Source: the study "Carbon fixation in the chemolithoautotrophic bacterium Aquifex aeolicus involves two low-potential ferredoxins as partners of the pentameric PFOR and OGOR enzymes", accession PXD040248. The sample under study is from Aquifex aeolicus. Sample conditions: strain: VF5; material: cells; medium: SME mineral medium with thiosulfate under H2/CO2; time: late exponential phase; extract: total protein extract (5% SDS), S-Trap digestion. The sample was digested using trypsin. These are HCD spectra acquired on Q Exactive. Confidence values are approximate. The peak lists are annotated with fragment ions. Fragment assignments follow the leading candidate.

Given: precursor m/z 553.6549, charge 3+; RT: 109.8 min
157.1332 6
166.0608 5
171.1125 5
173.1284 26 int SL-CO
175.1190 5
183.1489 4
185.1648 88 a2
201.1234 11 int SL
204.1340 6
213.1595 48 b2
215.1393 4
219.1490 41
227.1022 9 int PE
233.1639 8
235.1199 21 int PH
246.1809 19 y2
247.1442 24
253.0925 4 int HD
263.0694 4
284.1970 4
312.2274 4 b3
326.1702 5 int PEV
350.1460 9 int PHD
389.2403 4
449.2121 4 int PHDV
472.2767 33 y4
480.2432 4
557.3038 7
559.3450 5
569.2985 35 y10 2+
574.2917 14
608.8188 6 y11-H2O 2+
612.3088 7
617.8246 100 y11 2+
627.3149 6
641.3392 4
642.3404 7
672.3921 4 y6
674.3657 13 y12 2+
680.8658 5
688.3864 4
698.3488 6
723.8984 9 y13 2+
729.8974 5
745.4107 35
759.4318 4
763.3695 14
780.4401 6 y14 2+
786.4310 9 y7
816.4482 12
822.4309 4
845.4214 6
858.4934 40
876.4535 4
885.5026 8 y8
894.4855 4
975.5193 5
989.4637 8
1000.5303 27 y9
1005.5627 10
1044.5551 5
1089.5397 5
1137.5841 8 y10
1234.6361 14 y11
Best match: VLVLPHDVNSLPEVK
ID confidence: 0.99
Modifications: none
Formula: C76H127N19O22
Precursor error: +1.5 ppm
Bond coverage: 11 of 14
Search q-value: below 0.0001
Taxon: Aquifex aeolicus
Observed mass: 1657.943 Da
Residues whose order the peaks leave open: S10-L11, P12-E13, V14-K15